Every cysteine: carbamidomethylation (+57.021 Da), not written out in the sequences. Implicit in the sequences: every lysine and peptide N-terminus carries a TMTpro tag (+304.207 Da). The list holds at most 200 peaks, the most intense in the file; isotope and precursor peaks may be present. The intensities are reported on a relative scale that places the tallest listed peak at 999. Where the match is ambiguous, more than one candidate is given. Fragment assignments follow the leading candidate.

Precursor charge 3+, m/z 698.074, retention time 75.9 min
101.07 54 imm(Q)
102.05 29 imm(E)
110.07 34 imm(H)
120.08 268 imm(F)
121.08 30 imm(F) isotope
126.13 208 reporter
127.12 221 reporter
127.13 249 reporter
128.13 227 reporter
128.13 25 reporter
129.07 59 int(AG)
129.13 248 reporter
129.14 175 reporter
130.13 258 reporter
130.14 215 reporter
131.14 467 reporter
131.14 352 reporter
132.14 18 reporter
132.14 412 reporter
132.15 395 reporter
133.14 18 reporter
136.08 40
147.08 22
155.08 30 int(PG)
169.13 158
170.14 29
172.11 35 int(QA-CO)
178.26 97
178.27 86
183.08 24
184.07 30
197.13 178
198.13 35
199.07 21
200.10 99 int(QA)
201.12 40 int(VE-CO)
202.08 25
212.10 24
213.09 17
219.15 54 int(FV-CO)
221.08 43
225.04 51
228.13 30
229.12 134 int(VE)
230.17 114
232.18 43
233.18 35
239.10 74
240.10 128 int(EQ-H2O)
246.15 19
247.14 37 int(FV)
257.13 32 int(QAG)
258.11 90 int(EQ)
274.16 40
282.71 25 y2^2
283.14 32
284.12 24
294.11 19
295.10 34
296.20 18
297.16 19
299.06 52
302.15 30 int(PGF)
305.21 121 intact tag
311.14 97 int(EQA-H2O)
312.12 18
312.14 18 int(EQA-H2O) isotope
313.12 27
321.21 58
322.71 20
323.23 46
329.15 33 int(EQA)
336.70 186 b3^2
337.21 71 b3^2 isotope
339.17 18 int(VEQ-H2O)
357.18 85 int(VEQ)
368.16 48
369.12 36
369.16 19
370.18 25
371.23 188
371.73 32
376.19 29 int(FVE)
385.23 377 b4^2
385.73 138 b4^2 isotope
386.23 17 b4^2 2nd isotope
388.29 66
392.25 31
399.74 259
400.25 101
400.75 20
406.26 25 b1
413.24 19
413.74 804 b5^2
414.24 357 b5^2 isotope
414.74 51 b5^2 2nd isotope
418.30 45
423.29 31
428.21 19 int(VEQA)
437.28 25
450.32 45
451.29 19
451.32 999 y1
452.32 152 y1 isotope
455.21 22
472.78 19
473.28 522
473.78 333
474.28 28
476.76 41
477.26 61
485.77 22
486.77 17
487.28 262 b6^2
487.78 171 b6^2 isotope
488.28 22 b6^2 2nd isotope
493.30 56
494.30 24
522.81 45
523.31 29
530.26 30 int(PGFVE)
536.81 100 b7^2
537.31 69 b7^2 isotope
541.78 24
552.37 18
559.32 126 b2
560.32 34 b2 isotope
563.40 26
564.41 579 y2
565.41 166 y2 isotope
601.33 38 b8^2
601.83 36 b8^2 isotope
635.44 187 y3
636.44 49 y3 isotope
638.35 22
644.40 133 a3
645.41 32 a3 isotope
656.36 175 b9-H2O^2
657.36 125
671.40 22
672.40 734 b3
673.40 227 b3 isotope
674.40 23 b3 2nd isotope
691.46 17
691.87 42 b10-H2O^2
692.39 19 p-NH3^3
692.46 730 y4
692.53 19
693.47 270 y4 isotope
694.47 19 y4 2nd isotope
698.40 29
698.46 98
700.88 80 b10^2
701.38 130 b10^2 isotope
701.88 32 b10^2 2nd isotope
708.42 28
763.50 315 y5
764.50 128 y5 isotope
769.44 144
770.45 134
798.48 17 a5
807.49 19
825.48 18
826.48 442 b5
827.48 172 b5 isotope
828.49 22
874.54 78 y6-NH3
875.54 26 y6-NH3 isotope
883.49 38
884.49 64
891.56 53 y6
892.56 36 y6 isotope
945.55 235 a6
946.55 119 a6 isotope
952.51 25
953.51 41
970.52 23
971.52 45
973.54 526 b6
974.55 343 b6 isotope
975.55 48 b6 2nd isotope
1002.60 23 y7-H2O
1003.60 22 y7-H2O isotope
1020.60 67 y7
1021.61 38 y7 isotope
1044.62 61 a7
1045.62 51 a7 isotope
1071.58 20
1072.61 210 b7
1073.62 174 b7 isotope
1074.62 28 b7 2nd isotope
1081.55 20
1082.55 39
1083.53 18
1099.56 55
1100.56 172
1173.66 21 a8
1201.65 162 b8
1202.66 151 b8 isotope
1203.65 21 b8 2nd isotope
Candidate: TH(+15.99)LPGFVEQAGALK
Estimated confidence: 90%
Modified residues: oxidation on H2
Formula: C83[13C]14H156N20[15N]4O26
Calculated mass: 2091.1974 Da
Matched intensity: 76%
Protein match: Peroxiredoxin-5, mitochondrial (Prdx5, P99029)
Residues: 99-112
Neutral mass: 2091.200 Da
Order not fixed by the main ion series: none

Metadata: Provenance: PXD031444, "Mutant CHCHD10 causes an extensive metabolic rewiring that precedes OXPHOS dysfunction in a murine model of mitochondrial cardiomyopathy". Species sampled: Mus musculus. The sample: material: heart. Protease used: trypsin. Spectra were recorded on Orbitrap Fusion Lumos using HCD fragmentation.